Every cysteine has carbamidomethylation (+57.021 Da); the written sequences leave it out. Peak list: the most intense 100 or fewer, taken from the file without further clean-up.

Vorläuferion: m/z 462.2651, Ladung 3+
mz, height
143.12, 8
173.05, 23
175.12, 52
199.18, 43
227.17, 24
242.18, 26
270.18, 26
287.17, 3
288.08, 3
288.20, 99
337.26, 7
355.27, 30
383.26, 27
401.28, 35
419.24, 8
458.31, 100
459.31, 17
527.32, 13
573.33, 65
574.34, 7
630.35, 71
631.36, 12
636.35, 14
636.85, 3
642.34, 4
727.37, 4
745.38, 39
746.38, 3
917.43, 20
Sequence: IKLIGN(deam)DGN(deam)GLLR, uncertain; alternatively IKLIGN(deam)DGN(deam)GILR, uncertain
Neutral mass: 1383.773 Da
Ions assigned (top candidate):
- y(4), 458.31
- y(2), 288.20
- y(6), 630.35
- y(5), 573.33
- y(1), 175.12
- internal-LI-28, 199.18
- y(7), 745.38
- y(3), 401.28
- b(3), 355.27
- b(2), 242.18
- internal-LI, 227.17
- internal-GN(deam), 173.05
- y(9), 917.43
- y(4) 13C, 459.31
- y(12)^2+, 636.35
- y(6) 13C, 631.36
- y(5) 13C, 574.34
- b(3)-18, 337.26
- y(7)-18, 727.37
- y(5)^2+, 287.17
- y(12)^2+ 13C, 636.85
- internal-GN(deam)D, 288.08
- y(7) 13C, 746.38

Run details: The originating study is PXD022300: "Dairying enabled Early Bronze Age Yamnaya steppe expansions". Sample details: organism: Homo sapiens; material: dental calculus (ancient). Digestion of the proteins employed trypsin. The peptides were measured on Q Exactive HF.